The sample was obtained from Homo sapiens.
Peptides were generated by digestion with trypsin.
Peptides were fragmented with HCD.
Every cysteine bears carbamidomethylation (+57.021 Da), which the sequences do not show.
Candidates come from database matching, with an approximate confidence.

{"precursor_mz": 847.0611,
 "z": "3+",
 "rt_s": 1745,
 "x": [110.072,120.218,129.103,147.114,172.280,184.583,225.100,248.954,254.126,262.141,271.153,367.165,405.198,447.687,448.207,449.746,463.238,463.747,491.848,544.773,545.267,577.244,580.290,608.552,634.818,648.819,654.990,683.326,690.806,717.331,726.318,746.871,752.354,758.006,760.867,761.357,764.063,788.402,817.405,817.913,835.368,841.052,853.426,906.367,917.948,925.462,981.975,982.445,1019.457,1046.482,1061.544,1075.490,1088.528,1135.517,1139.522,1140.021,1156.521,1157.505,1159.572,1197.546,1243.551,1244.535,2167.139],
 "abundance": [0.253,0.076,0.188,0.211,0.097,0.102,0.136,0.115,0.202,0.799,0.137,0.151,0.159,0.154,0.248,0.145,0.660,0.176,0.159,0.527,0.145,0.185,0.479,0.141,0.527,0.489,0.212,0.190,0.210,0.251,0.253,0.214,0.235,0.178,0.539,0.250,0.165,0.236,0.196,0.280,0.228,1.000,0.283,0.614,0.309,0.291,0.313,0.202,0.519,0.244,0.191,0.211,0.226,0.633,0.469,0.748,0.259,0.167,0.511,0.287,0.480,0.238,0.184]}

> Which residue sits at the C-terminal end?
Residue: lysine (K).

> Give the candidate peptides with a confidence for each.
NRPGLSYHYAHSHLAEEEGEDK (0.99)

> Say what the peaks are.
{"841.052": "parent-H2O 3+", "262.141": "y2", "1140.021": "b20 2+ 13C", "463.238": "b8 2+", "906.367": "y8", "760.867": "b13 2+", "544.773": "b9 2+", "1019.457": "y9", "1159.572": "b10", "648.819": "b11 2+", "1243.551": "y11", "580.290": "b10 2+", "1139.522": "b20 2+", "981.975": "b17 2+", "925.462": "b8", "817.913": "b14 2+ 13C", "1156.521": "y10", "110.072": "imm H", "726.318": "y13 2+", "717.331": "y13-H2O 2+", "448.207": "y4", "1046.482": "b18 2+", "788.402": "b7", "752.354": "b13-NH3 2+", "1088.528": "b9", "147.114": "y1", "690.806": "y12 2+", "254.126": "b2-NH3", "817.405": "b14 2+", "683.326": "b12-H2O 2+", "129.103": "y1-H2O", "577.244": "y5", "271.153": "b2", "225.100": "HS internal"}

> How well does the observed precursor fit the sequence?
The calculated m/z equals 847.0581; accordingly, the error equals +3.6 ppm.

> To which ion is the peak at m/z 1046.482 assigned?
At m/z 1046.482: b18 2+, corresponding to the first 18 residues (NRPGLSYHYAHSHLAEEE), charge 2+.